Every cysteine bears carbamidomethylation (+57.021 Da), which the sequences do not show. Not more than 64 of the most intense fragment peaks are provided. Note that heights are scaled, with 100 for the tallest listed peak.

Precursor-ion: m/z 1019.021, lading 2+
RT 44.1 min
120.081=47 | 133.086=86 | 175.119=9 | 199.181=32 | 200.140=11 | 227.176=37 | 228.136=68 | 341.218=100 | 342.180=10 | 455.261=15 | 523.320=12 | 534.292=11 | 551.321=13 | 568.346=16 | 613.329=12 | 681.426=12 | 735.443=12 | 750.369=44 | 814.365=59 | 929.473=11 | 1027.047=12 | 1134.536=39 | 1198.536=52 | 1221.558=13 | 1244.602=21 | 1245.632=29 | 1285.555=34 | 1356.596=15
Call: IINLNLASPASEPENSSM[Oxidation]K[Label:13C(6)]
How sure: 0.90
PTMs: oxidation on M18 and a heavy SILAC label on K19
Formula: C79[13C]6H143N23O32S
Calculated monoisotopic mass: 2036.0191 Da
Matched intensity: 69%
Neutral mass: 2036.027 Da
Stretches of unproven order: L4-N5, P9-E12, P13-K19
Peak annotations:
199.181: a_2
200.140: internal IN-CO
227.176: b_2
228.136: internal IN
341.218: b_3
455.261: internal INLN
551.321: b_5-NH3
568.346: b_5
681.426: b_6
735.443: b_7-NH3
750.369: y_7-CH4SO
814.365: y_7
1134.536: y_11-CH4SO
1198.536: y_11
1221.558: y_12-CH4SO
1285.555: y_12
1356.596: y_13

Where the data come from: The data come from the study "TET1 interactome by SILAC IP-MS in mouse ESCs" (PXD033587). Taxonomy: Mus musculus. Proteolysis: trypsin. Run on LTQ Orbitrap Velos, fragmented with HCD.